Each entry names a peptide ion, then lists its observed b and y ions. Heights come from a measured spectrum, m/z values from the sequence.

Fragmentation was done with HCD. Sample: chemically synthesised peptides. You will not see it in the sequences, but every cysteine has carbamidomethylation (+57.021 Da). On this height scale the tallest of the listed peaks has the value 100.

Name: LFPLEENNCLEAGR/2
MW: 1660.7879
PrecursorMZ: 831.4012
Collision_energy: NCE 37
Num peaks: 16
175.1190 16 y1
232.1404 18 y2
261.1598 18 b2
303.1775 44 y3
358.2125 5 b3
432.2201 26 y4
545.3042 19 y5
652.7986 1 y11^2
701.3250 13 y12^2
705.3348 29 y6
819.3777 31 y7
933.4207 54 y8
1062.4633 65 y9
1191.5059 100 y10
1304.5900 47 y11
1401.6427 48 y12

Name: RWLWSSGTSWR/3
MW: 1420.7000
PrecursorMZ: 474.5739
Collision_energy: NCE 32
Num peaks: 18
175.1190 29 y1
224.6188 1 y3^2
275.1426 2 y4^2
321.6792 9 b4^2
343.1877 17 b2
361.1983 20 y2
448.2303 40 y3
456.2718 100 b3
531.2618 3 b9^2
549.2780 25 y4
606.2994 61 y5
642.3511 35 b4
693.3315 47 y6
729.3831 17 b5
780.3635 33 y7
816.4152 4 b6
873.4366 5 b7
966.4428 2 y8

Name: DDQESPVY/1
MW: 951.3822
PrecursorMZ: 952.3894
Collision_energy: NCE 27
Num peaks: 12
182.0812 1 y1
231.0612 6 b2
281.1496 8 y2
359.1198 16 b3
378.2024 100 y3
465.2344 30 y4
488.1623 22 b4
575.1943 19 b5
594.2770 1 y5
672.2471 8 b6
722.3356 1 y6
771.3156 11 b7

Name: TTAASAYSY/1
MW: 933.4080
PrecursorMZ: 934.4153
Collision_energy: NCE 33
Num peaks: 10
182.0812 22 y1
203.1026 47 b2
269.1132 89 y2
274.1397 100 b3
345.1768 81 b4
432.2089 41 b5
503.2460 49 b6
590.2457 2 y5
666.3093 10 b7
753.3414 2 b8

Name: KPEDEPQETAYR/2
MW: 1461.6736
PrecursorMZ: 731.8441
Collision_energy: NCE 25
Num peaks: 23
175.1190 8 y1
226.1550 34 b2
338.1823 3 y2
355.1976 12 b3
409.2194 3 y3
432.7141 2 y7^2
470.2245 29 b4
510.2671 15 y4
599.2672 30 b5
639.3097 3 y5
667.7966 100 y11^2
696.3199 1 b6
767.3682 2 y6
824.3785 2 b7
864.4210 62 y7
953.4211 9 b8
993.4636 34 y8
1054.4688 2 b9
1108.4906 22 y9
1125.5059 4 b10
1237.5331 39 y10
1288.5692 5 b11
1334.5859 45 y11

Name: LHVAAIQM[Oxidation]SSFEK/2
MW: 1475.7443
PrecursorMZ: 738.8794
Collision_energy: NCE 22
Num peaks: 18
147.1128 9 y1
251.1503 100 b2
276.1554 7 y2
350.2187 62 b3
421.2558 19 b4
423.2238 6 y3
492.2929 26 b5
597.2878 10 y5
605.3770 20 b6
665.8267 6 b12^2
682.3373 42 y12^2
744.3232 12 y6
872.3818 21 y7
985.4659 29 y8
1056.5031 31 y9
1127.5402 76 y10
1226.6085 79 y11
1330.6460 8 b12

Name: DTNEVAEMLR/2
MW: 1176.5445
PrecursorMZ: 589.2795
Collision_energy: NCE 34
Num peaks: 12
175.1190 36 y1
217.0819 14 b2
288.2030 8 y2
331.1248 10 b3
419.2435 16 y3
460.1674 19 b4
548.2861 24 y4
559.2358 2 b5
619.3232 100 y5
718.3916 51 y6
847.4342 19 y7
961.4772 15 y8

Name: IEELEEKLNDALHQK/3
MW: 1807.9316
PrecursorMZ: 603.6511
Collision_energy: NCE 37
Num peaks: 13
147.1128 63 y1
243.1339 100 b2
275.1714 15 y2
372.1765 23 b3
412.2303 29 y3
533.8038 9 y9^2
596.3515 6 y5
598.3251 15 y10^2
711.3784 11 y6
719.3884 14 y12^2
825.4213 19 y7
938.5054 22 y8
1066.6003 10 y9

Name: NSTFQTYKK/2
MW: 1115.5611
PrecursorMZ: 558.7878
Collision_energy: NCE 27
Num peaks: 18
147.1128 32 y1
202.0822 55 b2
275.2078 12 y2
303.1299 10 b3
407.7265 6 y6^2
438.2711 10 y3
450.1983 2 b4
458.2504 43 y7^2
501.7664 79 y8^2
539.3188 25 y4
578.2569 2 b5
667.3774 34 y5
679.3046 4 b6
814.4457 83 y6
842.3679 4 b7
915.4935 100 y7
970.4629 4 b8
1002.5255 18 y8